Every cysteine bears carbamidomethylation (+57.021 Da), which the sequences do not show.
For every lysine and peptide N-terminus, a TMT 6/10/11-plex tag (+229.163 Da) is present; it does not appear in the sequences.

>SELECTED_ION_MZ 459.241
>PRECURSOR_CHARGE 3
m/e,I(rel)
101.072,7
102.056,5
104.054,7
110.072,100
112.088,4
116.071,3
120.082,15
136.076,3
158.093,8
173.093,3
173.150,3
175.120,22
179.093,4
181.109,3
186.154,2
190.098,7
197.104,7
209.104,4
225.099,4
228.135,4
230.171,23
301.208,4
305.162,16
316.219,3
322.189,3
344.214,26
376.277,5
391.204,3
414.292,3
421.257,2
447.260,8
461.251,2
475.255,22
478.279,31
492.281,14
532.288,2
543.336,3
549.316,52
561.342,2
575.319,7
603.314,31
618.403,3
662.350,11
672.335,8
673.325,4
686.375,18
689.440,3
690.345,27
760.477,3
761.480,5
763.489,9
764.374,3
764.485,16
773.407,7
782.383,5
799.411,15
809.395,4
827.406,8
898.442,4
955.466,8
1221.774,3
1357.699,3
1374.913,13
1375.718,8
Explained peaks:
110.072	immonium H
549.316	y(5)
478.279	y(4)
603.314	b(3)
690.345	b(4)
344.214	b(1)
230.171	intact tag
475.255	b(2)
175.120	y(1)
686.375	y(6)
305.162	y(2)-NH3
799.411	a(5)
120.082	immonium F
662.350	a(4)
827.406	b(5)
447.260	a(2)
1375.718	precursor
158.093	y(1)-NH3
672.335	b(4)-H2O
955.466	b(7)
773.407	y(7)
104.054	immonium M
197.104	internal-SH-CO
101.072	immonium Q
575.319	a(3)
898.442	b(6)
673.325	b(4)-NH3
228.135	internal-AGV
112.088	immonium R-NH3
209.104	internal-HA
809.395	b(5)-H2O
225.099	internal-SH
316.219	a(1)
322.189	y(2)
181.109	internal-HA-CO
532.288	y(5)-NH3
421.257	y(3)
461.251	y(4)-NH3
Potential peptides:
* NMQSHAGVFR (confident)
Modified residues: only the fixed ones
Calculated monoisotopic mass: 1374.7029 Da
Matched intensity: 80%
Bond coverage: 9 of 9
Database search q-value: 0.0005
Organism: Cupriavidus necator

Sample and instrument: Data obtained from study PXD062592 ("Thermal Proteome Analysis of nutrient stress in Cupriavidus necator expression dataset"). In terms of species, the sample is from Cupriavidus necator H16. Recorded for this sample: strain: H16; material: cells. Digested with trypsin. The mass spectrometer was Q Exactive. Where isotope peaks gave a fragment's charge, it was converted to its singly charged m/z.